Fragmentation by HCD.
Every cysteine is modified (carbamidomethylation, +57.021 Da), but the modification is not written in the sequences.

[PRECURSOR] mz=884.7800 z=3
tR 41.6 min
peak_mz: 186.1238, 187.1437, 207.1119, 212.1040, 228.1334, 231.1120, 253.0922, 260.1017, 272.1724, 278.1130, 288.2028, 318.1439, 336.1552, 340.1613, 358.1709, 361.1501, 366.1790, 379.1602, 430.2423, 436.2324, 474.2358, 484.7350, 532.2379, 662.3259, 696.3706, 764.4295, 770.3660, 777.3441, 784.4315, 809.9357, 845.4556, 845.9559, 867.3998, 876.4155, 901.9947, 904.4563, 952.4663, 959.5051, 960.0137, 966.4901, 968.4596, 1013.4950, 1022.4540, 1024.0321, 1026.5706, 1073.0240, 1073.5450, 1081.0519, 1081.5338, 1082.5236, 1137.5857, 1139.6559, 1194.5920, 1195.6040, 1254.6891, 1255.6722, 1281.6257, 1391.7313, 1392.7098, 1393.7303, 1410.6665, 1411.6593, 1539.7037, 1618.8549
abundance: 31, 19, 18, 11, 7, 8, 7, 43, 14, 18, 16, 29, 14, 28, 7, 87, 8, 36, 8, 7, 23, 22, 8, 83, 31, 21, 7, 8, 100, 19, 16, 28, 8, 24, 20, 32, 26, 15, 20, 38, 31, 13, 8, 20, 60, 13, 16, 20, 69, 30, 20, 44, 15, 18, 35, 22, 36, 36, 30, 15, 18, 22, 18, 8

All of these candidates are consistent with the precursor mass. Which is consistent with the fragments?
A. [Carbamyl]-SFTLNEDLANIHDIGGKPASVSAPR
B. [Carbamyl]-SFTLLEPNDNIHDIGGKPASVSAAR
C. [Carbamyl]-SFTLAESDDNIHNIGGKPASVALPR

A, namely [Carbamyl]-SFTLNEDLANIHDIGGKPASVSAPR. Count of matched b and y ions: 18 for A, 6 for B and 5 for C.

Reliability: 0.99
Peaks accounted for:
784.4315 y8
361.1501 b3-H2O
1026.5706 y11
1139.6559 y12
260.1017 b2-H2O
1391.7313 y14
379.1602 b3
1254.6891 y13
186.1238 internal-GK
696.3706 y14^2
845.9559 y17^2 M+1
474.2358 b4-H2O
960.0137 y19^2 M+1
1137.5857 y22^2
1081.0519 y21^2
1024.0321 y20^2
901.9947 y18^2
809.9357 y16^2
207.1119 y4-NH3^2
278.1130 b2
845.4556 y17^2
959.5051 y19^2
272.1724 y2
366.1790 internal-IHD
430.2423 y4
1618.8549 y16
436.2324 internal-ANIH
228.1334 internal-LN
253.0922 internal-HD